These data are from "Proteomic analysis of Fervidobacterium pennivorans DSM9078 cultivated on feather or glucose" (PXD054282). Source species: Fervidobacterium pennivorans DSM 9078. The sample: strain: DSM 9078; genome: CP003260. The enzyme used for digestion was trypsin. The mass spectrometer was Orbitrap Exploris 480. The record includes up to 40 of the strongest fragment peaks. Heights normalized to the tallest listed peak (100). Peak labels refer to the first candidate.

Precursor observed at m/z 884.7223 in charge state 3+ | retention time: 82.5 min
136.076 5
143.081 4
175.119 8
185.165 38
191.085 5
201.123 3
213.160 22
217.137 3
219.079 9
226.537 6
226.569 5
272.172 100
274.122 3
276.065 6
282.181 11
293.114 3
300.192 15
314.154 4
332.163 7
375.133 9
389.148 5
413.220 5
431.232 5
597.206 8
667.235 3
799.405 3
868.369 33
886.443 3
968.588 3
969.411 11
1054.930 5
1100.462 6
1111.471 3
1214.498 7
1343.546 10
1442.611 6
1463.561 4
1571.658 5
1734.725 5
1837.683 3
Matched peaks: 175.119 (y1 +R), 272.172 (y2 +P), 868.369 (y7), 969.411 (y8 +T), 1100.462 (y9 +M), 1214.498 (y10 +N), 1343.546 (y11 +E), 1442.611 (y12 +V), 1571.658 (y13 +E), 1734.725 (y14 +Y), 1054.930 (y17(2+) +C[+57.0215]DV), 1111.471 (y18(2+) +I), 213.160 (b2 +VL), 300.192 (b3 +S), 431.232 (b4 +M), 282.181 (b3-18), 413.220 (b4-18), 185.165 (a2), 191.085 (internal-SM-28), 201.123 (internal-LS), 219.079 (internal-SM), 274.122 (internal-IC[+57.0215]), 276.065 (internal-C[+57.0215]D), 293.114 (internal-YE), 314.154 (internal-LSM-18), 332.163 (internal-LSM), 375.133 (internal-C[+57.0215]DV), 389.148 (internal-IC[+57.0215]D), 597.206 (internal-PC[+57.0215]SHD), 136.076 (immonium Y)
Ranked matches:
  VLSMIC[+57.0215]DVYEVENMTPC[+57.0215]SHDPR (0.99)
Modifications: carbamidomethylation on C6 and carbamidomethylation on C17; Elemental formula: C110H174N30O38S4; Error: -1.4 ppm; Share of listed intensity explained: 91%; Backbone bonds with an ion: 14 of 21; From protein: Glutamine synthetase, type I (Ferpe_1870, H9UEH6); Residues: 84-105; Taxon: Fervidobacterium pennivorans